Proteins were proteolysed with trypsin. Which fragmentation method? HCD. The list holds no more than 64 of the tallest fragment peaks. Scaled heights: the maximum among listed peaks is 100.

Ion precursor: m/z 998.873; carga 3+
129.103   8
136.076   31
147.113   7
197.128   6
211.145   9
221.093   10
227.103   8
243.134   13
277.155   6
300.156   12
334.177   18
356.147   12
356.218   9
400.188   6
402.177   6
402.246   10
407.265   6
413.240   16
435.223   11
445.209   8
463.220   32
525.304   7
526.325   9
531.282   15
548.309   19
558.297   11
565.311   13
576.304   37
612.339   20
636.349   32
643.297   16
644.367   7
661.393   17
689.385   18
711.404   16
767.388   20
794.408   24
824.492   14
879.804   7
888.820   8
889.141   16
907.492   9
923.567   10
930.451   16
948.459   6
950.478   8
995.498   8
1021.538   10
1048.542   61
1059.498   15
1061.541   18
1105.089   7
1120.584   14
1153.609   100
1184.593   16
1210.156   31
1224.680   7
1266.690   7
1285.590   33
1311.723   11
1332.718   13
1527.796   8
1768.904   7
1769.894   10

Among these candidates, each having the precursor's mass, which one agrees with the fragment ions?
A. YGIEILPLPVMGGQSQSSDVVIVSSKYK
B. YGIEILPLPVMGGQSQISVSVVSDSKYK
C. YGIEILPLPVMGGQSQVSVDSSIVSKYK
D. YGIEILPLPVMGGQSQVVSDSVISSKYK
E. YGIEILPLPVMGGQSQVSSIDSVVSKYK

Candidate A.

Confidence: 99%
Assigned peaks: 1153.609 y22²⁺, 1048.542 y20²⁺, 576.304 b5, 463.220 b4, 1210.156 y23²⁺, 136.076 imm. Y, 612.339 y5, 548.309 a5, 334.177 b3, 689.385 b6, 661.393 a6, 413.240 int GIEI, 711.404 y6, 824.492 y7, 243.134 int IE, 300.156 int GIE, 558.297 b5-H2O, 435.223 a4, 1311.723 y12, 1769.894 y17 13C, 221.093 b2, 923.567 y8, 356.218 int IEI, 211.145 int LP, 950.478 y18²⁺, 129.103 y1-H2O, 445.209 b4-H2O, 1266.690 y24²⁺, 1224.680 y11, 525.304 y4, 147.113 y1, 1105.089 y21²⁺, 1768.904 y17, 407.265 int PLPV, 197.128 int PV